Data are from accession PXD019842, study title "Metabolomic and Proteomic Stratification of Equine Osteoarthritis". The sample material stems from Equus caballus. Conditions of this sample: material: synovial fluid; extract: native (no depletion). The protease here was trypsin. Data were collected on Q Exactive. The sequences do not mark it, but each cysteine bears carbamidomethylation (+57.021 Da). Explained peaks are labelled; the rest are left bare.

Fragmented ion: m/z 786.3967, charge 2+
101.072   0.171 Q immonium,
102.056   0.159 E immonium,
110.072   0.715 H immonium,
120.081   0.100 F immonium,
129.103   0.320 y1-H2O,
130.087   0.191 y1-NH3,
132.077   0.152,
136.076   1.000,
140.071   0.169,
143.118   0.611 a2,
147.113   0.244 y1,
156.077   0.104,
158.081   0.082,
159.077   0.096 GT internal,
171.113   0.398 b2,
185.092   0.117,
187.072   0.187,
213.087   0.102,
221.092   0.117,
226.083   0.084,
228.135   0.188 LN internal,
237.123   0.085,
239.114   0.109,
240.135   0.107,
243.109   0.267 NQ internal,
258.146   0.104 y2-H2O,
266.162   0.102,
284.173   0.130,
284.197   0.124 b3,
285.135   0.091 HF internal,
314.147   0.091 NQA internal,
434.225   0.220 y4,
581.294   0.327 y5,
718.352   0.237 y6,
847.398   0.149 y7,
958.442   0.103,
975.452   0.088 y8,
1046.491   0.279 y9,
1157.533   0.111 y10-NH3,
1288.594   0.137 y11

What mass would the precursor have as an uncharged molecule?
1570.779 Da, obtained as 2 × (m/z − 1.00728).

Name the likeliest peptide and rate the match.
1. GLLNQAQEHFGTEK (prob. 0.99)

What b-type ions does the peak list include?
b2 and b3.

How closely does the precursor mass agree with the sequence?
m/z (calc) = 786.3943; error = +3.1 ppm.